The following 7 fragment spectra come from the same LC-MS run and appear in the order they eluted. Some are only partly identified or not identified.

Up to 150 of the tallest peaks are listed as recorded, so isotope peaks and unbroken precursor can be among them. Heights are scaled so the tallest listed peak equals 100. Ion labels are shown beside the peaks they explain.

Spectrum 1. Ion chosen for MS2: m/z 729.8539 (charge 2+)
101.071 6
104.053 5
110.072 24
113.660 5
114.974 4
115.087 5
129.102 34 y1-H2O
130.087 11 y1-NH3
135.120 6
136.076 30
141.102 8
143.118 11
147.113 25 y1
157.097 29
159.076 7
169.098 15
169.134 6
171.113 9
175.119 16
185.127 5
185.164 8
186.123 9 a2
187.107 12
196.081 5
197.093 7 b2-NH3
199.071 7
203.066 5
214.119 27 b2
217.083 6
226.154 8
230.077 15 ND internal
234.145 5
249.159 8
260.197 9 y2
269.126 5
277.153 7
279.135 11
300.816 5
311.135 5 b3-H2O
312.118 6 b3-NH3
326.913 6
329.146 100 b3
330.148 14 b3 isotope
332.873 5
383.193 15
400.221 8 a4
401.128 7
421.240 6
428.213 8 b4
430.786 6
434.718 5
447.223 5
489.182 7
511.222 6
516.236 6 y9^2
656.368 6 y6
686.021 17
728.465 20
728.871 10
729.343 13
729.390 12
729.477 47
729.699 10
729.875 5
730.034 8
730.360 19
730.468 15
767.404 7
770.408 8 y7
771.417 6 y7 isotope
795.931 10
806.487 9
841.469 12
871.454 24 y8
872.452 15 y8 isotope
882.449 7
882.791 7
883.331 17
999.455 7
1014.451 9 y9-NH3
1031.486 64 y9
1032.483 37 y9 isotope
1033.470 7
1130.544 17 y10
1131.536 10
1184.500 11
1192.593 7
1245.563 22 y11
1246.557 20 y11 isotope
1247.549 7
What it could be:
- VNDVC[+57.0215]TNGQ[-17.0265]DLIK: 0.55
- VNDVC[+57.0215]TN[-17.0265]GQDLIK: 0.15
Localization is not certain.

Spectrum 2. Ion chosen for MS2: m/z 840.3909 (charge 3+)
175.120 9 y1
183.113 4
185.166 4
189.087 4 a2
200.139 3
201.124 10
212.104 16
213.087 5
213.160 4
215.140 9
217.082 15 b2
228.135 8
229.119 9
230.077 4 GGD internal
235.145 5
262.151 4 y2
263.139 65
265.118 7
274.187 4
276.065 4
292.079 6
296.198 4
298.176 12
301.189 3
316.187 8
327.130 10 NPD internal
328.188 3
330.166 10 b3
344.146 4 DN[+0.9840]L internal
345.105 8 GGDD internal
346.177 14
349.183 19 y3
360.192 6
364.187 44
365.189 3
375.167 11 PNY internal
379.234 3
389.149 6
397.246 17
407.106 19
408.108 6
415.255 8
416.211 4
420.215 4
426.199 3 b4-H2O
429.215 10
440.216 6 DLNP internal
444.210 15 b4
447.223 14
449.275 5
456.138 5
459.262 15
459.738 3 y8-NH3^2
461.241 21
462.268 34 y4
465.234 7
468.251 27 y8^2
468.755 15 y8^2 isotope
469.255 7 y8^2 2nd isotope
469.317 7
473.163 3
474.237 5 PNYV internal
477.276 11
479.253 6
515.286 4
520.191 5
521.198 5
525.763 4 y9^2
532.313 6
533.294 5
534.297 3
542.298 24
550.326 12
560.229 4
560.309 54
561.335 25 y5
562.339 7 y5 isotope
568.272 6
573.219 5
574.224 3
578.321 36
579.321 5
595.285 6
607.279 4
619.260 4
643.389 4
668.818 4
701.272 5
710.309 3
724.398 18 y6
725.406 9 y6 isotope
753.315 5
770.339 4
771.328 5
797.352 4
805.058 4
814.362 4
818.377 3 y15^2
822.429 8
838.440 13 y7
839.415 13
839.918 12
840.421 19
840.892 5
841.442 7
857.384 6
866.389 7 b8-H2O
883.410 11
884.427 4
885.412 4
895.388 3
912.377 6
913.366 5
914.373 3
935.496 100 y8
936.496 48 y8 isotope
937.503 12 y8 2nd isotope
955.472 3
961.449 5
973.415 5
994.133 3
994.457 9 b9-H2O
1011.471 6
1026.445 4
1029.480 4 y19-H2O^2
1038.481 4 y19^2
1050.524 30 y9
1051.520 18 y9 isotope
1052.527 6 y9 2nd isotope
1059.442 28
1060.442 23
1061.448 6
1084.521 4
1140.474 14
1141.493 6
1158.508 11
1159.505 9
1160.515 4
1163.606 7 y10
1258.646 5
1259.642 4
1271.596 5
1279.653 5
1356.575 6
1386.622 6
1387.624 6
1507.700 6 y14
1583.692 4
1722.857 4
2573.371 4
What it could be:
- TDLNPDN[+0.9840]LQGGDDLDPNYVLSSR: 0.55
- TDLNPDNLQ[+0.9840]GGDDLDPNYVLSSR: 0.30
- TDLNPDNLQGGDDLDPNYVLSSR at M+1: 0.10
Organism: Mus musculus

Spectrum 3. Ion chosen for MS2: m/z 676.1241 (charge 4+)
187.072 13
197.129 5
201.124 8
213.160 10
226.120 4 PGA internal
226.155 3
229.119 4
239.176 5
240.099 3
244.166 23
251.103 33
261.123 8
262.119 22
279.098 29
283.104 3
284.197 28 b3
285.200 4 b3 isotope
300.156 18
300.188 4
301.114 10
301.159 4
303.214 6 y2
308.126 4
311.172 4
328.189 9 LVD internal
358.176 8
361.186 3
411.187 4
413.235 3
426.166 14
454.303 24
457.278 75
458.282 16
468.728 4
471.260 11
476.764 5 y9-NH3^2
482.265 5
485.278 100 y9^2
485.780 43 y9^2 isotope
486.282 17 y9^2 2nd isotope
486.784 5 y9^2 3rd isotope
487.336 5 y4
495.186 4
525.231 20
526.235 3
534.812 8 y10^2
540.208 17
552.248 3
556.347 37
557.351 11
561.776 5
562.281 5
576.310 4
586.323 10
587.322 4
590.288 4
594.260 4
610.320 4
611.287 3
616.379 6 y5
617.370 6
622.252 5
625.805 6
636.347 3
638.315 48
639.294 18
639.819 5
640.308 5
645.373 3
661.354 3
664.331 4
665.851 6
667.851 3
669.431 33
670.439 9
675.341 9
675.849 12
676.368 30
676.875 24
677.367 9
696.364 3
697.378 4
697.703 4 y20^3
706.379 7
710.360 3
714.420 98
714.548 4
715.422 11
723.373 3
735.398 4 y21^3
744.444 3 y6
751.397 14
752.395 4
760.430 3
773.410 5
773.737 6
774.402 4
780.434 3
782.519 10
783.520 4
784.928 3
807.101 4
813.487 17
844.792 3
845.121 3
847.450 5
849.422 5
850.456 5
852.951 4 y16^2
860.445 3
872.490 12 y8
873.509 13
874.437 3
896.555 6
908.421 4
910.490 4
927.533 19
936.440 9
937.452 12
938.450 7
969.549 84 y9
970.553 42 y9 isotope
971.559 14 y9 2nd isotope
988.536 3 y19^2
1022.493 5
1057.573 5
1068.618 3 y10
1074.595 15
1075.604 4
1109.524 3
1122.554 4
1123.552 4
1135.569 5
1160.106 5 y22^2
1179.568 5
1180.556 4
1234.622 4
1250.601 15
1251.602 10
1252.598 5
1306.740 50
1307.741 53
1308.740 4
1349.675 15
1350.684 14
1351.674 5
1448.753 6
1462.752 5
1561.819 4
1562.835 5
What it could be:
- AVLVDLN[+0.9840]GTLHIEDAAVPGAQEALKR: 0.65
- AVLVDLNGTLHIEDAAVPGAQEALKR at M+1: 0.15
Deamidation and a 13C precursor both add about 1 Da.

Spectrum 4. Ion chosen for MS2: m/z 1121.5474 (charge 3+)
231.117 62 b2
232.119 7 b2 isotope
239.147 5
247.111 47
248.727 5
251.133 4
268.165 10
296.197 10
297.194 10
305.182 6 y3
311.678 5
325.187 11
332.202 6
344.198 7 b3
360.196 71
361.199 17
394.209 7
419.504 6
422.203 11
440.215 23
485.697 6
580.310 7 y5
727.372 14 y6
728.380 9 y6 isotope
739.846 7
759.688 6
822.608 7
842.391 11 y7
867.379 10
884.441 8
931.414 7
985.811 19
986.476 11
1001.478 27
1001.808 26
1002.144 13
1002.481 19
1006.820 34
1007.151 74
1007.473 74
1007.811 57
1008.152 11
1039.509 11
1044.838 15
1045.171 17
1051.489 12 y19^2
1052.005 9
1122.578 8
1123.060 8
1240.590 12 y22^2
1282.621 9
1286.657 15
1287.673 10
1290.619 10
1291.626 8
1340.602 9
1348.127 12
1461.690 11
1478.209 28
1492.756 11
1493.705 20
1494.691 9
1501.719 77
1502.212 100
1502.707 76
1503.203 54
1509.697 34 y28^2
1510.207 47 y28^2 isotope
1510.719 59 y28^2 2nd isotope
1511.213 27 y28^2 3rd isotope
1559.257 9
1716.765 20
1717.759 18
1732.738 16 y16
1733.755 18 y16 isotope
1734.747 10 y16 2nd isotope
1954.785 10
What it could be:
- MVIPGGIDVNTYLQKPSQGM[+15.9949]TSADDFFQGTK at M+1: 0.65
- MVIPGGIDVN[+0.9840]TYLQKPSQGM[+15.9949]TSADDFFQGTK: 0.10
- MVIPGGIDVNTYLQKPSQ[+0.9840]GM[+15.9949]TSADDFFQGTK: 0.05
Organism: Mus musculus

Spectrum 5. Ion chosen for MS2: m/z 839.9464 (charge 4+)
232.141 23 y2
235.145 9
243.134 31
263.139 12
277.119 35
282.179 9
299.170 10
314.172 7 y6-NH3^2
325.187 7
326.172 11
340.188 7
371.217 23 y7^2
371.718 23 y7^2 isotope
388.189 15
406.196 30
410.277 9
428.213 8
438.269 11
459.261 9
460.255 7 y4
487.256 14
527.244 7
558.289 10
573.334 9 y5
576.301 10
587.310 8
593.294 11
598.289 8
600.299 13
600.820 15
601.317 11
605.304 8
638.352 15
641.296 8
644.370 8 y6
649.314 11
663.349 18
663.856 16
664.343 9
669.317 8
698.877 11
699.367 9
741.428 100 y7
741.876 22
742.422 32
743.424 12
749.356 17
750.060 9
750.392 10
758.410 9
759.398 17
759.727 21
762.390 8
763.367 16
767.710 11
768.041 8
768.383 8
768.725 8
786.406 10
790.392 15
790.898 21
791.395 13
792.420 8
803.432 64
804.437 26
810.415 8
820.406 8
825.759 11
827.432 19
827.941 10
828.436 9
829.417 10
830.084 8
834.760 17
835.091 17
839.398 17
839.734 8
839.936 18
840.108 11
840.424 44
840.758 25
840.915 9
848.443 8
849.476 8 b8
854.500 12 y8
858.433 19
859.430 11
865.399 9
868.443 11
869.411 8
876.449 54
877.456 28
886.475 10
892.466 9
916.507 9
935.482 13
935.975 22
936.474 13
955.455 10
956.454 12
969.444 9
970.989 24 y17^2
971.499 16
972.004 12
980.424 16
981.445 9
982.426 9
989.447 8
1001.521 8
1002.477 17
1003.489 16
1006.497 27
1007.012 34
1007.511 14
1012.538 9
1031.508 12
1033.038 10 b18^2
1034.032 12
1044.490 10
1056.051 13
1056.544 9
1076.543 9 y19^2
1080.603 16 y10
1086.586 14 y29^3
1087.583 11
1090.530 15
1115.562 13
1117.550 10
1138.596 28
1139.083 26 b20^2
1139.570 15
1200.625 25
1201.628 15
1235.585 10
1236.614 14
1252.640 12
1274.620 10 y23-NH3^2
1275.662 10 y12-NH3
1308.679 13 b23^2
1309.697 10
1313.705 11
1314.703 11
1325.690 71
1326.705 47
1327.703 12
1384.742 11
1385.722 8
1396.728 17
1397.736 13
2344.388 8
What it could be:
- VLLSLEHGVWAPNLHFHNPN[+0.9840]PEIPALLDGR: 0.75
- VLLSLEHGVWAPNLHFHN[+0.9840]PNPEIPALLDGR: 0.05
Localization is not certain.

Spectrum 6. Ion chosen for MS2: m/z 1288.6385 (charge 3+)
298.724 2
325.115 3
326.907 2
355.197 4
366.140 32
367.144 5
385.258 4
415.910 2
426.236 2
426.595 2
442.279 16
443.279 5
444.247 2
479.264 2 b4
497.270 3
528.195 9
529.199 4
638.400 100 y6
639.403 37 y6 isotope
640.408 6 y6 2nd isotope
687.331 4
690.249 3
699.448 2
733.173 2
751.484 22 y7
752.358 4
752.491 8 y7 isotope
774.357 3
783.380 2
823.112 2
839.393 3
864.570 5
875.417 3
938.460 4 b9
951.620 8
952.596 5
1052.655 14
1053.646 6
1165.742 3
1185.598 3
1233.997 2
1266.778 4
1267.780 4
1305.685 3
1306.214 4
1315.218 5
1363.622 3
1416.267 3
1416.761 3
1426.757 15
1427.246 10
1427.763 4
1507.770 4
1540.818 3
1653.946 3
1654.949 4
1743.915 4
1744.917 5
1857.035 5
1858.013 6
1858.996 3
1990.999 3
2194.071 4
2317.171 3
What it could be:
- IFFAGTETASHWSGYMEGAVEAGERAAREILHAIGK at M+1: 0.60

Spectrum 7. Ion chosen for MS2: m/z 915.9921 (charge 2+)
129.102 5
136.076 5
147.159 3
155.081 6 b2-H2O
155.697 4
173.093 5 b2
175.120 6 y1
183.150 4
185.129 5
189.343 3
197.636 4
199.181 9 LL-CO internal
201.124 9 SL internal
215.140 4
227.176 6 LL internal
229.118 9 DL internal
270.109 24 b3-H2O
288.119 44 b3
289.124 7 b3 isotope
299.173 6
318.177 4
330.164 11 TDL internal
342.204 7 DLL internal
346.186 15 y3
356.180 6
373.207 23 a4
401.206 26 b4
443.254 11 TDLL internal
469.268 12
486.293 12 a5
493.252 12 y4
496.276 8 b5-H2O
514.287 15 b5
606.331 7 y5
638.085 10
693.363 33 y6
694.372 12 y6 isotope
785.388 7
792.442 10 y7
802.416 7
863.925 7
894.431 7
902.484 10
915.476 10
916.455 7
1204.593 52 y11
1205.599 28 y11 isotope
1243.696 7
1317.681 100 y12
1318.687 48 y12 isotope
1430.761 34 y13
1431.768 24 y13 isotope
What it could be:
- ATDLLLD[-18.0106]DSLVSLFGNR: 0.40
- ATDLLLDD[-18.0106]SLVSLFGNR: 0.40
Localization is not certain.
Organism: Mus musculus

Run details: Sample source (organism): Mus musculus. The study tests a simple gas-curtain device (NanoBlow) that keeps contaminant ions out of the mass spectrometer inlet during nanoLC-MS. A mouse brain tryptic digest was injected repeatedly at two peptide loads to follow contaminant build-up and peptide identifications over many injections. The digest was prepared with trypsin. Precursors were fragmented using HCD; instrument: Q Exactive.